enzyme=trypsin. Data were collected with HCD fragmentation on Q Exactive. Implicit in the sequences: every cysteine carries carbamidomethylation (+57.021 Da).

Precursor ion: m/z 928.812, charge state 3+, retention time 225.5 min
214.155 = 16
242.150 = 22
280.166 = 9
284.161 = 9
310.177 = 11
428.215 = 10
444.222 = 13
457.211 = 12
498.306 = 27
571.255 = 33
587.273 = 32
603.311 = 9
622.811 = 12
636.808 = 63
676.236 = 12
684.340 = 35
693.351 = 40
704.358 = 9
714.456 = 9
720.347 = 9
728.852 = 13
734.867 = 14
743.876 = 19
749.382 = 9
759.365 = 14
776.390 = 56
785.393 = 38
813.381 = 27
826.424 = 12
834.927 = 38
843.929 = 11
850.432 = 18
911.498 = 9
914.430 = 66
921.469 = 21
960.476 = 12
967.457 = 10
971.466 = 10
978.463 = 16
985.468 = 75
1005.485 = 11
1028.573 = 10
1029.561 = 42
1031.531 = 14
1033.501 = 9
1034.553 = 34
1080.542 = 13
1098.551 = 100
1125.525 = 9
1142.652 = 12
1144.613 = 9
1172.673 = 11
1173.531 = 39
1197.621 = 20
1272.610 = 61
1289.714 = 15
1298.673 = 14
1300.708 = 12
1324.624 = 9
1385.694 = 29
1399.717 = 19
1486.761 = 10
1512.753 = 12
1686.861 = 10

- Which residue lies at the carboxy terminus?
  Lysine (K)

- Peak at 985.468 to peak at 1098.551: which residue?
  A residue mass of 113.084, that of leucine or isoleucine (L/I), matches the observed gap of 113.083.

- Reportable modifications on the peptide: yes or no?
  Yes, modified as follows: oxidation on M23.

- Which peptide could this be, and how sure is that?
  IRDIPSSSDSDVITTVIATEINM[Oxidation]YK
Posterior probability: 0.90
Not ruled out: n/a

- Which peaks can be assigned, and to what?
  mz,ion
310.177,y2
457.211,y3
498.306,b4
571.255,y4
587.273,b11^2
636.808,b12^2
684.340,y5
693.351,b13^2
734.867,b14-H2O^2
743.876,b14^2
749.382,y6-CH4SO
785.393,b15-H2O^2
813.381,y6
834.927,b16-H2O^2
843.929,b16^2
850.432,y7-CH4SO
914.430,y7
921.469,y8-CH4SO
967.457,y8-H2O
985.468,y8
1034.553,y9-CH4SO
1080.542,y9-H2O
1098.551,y9
1173.531,b11
1197.621,y10
1272.610,b12
1298.673,y11
1385.694,b13
1399.717,y12
1686.861,b16

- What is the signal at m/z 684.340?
  That's y5 at m/z 684.340, in other words the last 5 residues (INMYK), charge 1+.